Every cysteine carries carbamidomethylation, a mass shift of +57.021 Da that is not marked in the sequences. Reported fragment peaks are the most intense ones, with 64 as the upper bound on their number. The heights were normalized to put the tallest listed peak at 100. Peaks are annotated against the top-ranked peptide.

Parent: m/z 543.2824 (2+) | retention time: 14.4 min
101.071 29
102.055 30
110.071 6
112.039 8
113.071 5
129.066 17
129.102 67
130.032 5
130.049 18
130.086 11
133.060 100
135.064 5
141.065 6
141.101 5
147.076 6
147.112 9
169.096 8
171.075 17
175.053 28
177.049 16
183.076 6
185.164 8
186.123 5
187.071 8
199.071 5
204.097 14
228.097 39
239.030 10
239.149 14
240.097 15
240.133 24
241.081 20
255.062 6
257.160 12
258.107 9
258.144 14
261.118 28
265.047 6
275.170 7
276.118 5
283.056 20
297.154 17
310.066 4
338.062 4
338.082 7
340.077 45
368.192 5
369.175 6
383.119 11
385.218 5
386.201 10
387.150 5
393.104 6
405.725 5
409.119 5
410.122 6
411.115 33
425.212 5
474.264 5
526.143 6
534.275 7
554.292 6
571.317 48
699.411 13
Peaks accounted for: Q immonium 101.071; a1 102.055; y1-H2O 129.102; b1 130.049; y1-NH3 130.086; y1 147.112; b2-H2O 241.081; y2-H2O 257.160; y2-NH3 258.144; y2 275.170; internal PAQ 297.154; y3-H2O 385.218; y3-NH3 386.201; b3 387.150; y7-NH3²⁺ 405.725; internal PAQQ 425.212; y4 474.264; prec-H2O²⁺ 534.275; y5-NH3 554.292; y5 571.317; y6 699.411
Candidate: [Acetyl]-SEQKPAQQK - 0.98
Elemental formula: C45H76N14O17 | Theoretical neutral mass: 1084.5513 Da | Precursor error: -1.0 ppm | Backbone bonds with an ion: 6 of 8 | Order not shown by the fragments: E2-Q3, A6-Q7

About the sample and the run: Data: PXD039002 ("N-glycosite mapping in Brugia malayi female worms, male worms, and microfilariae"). The material is from Brugia malayi. The study maps N-linked glycosylation sites across the proteome of the filarial parasite Brugia malayi at three host stages: adult female worms, adult male worms and microfilariae. Tryptic peptides were deglycosylated with PNGase F in 18O water, either without enrichment (total) or after Fbs1-GYR enrichment of N-glycopeptides. Each stage sample was a pooled lysate analysed in technical triplicate. The proteins had been digested by trypsin. The instrument in this experiment was Q Exactive; ions were fragmented by HCD.